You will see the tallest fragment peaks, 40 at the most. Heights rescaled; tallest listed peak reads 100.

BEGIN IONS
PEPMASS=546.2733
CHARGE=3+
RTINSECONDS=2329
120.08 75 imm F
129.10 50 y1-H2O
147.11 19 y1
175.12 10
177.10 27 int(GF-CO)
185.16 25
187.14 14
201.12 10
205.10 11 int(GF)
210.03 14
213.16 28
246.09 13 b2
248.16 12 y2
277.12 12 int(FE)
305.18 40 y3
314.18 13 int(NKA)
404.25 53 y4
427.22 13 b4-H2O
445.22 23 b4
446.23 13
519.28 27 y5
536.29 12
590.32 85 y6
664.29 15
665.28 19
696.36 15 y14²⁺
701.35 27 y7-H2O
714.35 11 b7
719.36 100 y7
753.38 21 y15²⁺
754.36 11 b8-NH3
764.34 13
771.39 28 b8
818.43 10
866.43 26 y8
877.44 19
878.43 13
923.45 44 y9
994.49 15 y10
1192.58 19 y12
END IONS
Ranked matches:
#1 MNKAPTAGFEADVGTK	very strong
Mods: none | Chemical formula: C70H113N19O24S | Theoretical neutral mass: 1635.7927 Da | Error: +3.3 ppm | Explained intensity: 78% | Source protein: CMP-N-acetylneuraminate-beta-galactosamide-alpha-2,3-sialyltransferase 1 (ST3GAL1, Q11201) | Location: 169-184 | Neutral mass: 1635.798 Da

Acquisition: The sample under study is from Homo sapiens. Proteins were proteolysed with trypsin. Instrument: Orbitrap Eclipse, HCD.